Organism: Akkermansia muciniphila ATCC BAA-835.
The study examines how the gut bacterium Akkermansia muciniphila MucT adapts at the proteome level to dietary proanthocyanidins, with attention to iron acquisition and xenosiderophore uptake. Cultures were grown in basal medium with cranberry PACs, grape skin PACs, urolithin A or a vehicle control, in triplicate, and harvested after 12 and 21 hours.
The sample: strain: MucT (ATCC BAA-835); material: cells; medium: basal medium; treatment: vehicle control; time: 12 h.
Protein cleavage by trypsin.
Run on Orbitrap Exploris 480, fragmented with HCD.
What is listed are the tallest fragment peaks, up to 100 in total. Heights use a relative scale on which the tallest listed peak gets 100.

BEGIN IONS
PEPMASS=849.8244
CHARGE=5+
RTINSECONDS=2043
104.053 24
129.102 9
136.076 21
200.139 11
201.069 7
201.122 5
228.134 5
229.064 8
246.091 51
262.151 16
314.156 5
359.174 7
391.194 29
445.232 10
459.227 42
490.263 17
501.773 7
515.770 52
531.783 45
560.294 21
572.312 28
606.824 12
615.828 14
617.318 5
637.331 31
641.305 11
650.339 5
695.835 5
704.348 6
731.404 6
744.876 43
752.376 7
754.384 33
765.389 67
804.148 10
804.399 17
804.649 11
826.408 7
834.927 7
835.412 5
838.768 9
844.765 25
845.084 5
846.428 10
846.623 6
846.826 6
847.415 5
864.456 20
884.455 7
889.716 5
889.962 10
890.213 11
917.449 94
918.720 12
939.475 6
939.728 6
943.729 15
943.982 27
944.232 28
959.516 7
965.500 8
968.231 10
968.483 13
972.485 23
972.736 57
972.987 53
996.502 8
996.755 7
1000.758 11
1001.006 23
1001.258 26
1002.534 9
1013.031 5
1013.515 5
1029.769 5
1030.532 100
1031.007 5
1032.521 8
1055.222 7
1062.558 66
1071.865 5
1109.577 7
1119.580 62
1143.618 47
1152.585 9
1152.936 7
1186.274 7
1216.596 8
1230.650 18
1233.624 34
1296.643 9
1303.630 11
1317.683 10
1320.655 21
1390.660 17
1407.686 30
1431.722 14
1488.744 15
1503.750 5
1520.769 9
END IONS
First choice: MNIDTDTQYAFTRPIVSHMC[Propionamide]EHINGVLKIDGEVGNKK (confidence 25%); else other (confidence 75%)
Annotation: Imm-M = 104.05 | y1-H2O = 129.10 | Imm-Y = 136.08 | b2-NH3 = 229.06 | b2 = 246.09 | b3 = 359.17 | y7 = 731.40 | y8 = 846.43 | y23^3+ = 864.46 | y9 = 959.52 | y28^3+ = 1055.22 | y29^3+ = 1109.58